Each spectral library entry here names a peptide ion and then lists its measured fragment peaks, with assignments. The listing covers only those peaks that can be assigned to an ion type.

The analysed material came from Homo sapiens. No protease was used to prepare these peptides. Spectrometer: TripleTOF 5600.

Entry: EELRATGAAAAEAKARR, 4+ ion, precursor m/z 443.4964
• 112.088:0.08 <imm. R-17>
• 143.081:0.10 <AA internal>
• 175.118:0.13 <y1>
• 201.087:0.09 <AE internal>
• 231.096:0.06 <a2>
• 301.197:0.19 <y5^2>
• 354.169:0.08 <b3-18>
• 385.232:0.12 <y3-17>
• 467.275:0.06 <y14^3>
• 510.268:0.52 <b4-18>
• 513.334:0.07 <y4-17>
• 581.310:0.32 <b5-18>
• 584.373:0.10 <y5-17>
• 682.358:0.23 <b6-18>
• 713.413:0.07 <y6-17>
• 730.431:0.12 <y6>
• 739.381:0.64 <b7-18>
• 740.369:0.12 <b7-17>
• 784.449:0.07 <y7-17>
• 810.406:0.40 <b8-18>
• 872.509:0.76 <y8>
• 881.452:0.14 <b9-18>
• 1014.590:0.25 <y10>
• 1071.616:0.89 <y11>
• 1172.649:0.13 <y12>
• 1243.701:0.07 <y13>
• 1399.777:0.12 <y14>
• 1512.883:0.39 <y15>
• 1770.970:1.00 <precursor>
Match confidence: 99%

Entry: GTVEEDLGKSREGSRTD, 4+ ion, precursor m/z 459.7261
• 131.084:0.10 <a2>
• 159.078:0.10 <b2>
• 173.129:0.03 <TV-28 internal>
• 201.124:0.13 <TV internal>
• 229.120:0.08 <VE internal>
• 240.135:0.09 <b3-18>
• 454.217:0.06 <y8^2>
• 535.248:0.04 <y5>
• 664.294:0.03 <y6>
• 725.344:0.09 <y13^2>
• 890.385:0.02 <y8-17>
• 1035.519:0.05 <y9>
• 1075.515:0.06 <y10-17>
• 1092.543:0.33 <y10>
• 1205.626:0.30 <y11>
• 1320.658:0.18 <y12>
• 1431.676:0.09 <y13-18>
• 1449.711:0.30 <y13>
• 1560.726:0.38 <y14-18>
• 1578.721:0.60 <y14>
• 1677.816:1.00 <y15>
Match confidence: 99%

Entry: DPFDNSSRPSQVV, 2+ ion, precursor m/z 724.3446
• 120.081:0.51 <imm. F>
• 185.091:0.30 <a2>
• 213.087:0.34 <b2>
• 342.151:0.14 <b3-18>
• 360.150:0.30 <b3>
• 475.190:0.24 <b4>
• 529.296:0.21 <y5>
• 589.223:0.17 <b5>
• 616.277:0.23 <b11^2>
• 657.287:0.12 <b12-17^2>
• 772.435:0.38 <y7>
• 859.466:0.47 <y8>
• 902.360:0.13 <b8-17>
• 919.387:0.43 <b8>
• 973.494:0.91 <y9>
• 1071.513:0.33 <y10-17>
• 1088.531:1.00 <y10>
• 1103.459:0.15 <b10>
• 1213.541:0.15 <b11-18>
• 1214.516:0.14 <b11-17>
• 1231.519:0.22 <b11>
• 1235.593:0.88 <y11>
• 1330.578:0.61 <b12>
Match confidence: 99%

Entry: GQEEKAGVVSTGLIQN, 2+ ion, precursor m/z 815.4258
• 169.061:0.12 <b2-17>
• 186.090:0.27 <b2>
• 242.152:0.56 <IQ internal>
• 244.093:0.82 <y2-17>
• 261.119:0.90 <y2>
• 272.161:0.16 <TGL internal>
• 315.130:0.21 <b3>
• 356.229:0.11 <KAGV internal>
• 357.178:0.15 <y3-17>
• 359.194:0.20 <STGL internal>
• 374.204:0.31 <y3>
• 444.172:0.17 <b4>
• 572.266:0.19 <b5>
• 572.284:0.17 <b12^2>
• 625.291:0.24 <b6-18>
• 643.300:0.26 <b6>
• 700.326:0.15 <b7>
• 732.395:0.26 <y7>
• 771.405:0.12 <a8>
• 781.382:0.11 <b8-18>
• 799.393:0.70 <b8>
• 880.449:0.12 <b9-18>
• 898.457:0.31 <b9>
• 967.501:0.12 <b10-18>
• 985.505:0.12 <b10>
• 1125.567:0.18 <b12-18>
• 1143.570:0.59 <b12>
• 1238.629:0.12 <b13-18>
• 1256.654:1.00 <b13>
• 1369.739:0.61 <b14>
• 1629.835:0.46 <precursor>
Match confidence: 99%